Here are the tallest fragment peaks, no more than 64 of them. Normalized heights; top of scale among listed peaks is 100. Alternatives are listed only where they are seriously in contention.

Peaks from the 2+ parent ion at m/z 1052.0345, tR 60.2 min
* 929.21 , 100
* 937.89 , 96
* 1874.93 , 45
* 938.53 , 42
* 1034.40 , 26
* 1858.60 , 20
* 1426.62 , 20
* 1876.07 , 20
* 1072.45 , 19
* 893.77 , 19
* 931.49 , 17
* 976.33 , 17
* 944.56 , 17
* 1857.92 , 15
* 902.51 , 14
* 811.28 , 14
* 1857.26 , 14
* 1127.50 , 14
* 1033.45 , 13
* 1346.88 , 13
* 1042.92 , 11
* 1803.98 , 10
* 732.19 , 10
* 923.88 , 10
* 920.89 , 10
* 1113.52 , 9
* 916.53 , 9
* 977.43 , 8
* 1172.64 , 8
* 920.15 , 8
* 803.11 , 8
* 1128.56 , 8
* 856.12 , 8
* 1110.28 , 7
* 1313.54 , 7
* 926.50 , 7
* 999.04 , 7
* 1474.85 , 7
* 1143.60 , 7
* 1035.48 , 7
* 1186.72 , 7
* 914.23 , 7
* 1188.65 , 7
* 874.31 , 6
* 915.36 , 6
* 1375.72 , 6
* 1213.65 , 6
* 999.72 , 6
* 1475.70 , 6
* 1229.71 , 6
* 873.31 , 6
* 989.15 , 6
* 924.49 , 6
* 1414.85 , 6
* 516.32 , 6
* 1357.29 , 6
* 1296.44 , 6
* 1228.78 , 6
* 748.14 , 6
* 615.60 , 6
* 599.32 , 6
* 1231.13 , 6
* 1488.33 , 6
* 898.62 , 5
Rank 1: QASEIC[Carbamidomethyl]GGKPVWLTEFAPL (confidence 98%)
Molecular formula: C96H147N23O28S | Monoisotopic mass: 2102.0507 Da | Matched intensity: 49% | Bonds covered: 7 of 18 | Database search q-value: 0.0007 | Neutral mass: 2102.054 Da
Peak annotations: b16^2 = 902.51, b17-H2O^2 = 929.21, b9 = 931.49, b17^2 = 937.89, y8 = 976.33, y8 iso1 = 977.43, precursor-H2O^2 = 1042.92, b11 = 1127.50, b11 iso1 = 1128.56, y10 = 1172.64, b12-NH3 = 1296.44, b12 = 1313.54, y13 = 1414.85, b13 = 1426.62, b16 = 1803.98, b17-NH3 = 1857.92, b17 = 1874.93, b17 iso1 = 1876.07

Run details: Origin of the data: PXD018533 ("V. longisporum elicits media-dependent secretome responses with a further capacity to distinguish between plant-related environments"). Taxonomy: Verticillium longisporum. Sample conditions: strain: Vl43; material: culture supernatant (exoproteome); medium: simulated xylem medium; time: 4 days in test medium after 4 days pre-culture. Protein cleavage by trypsin. Acquired on LTQ Orbitrap Velos with CID. Fragment tolerance: 0.5 m/z.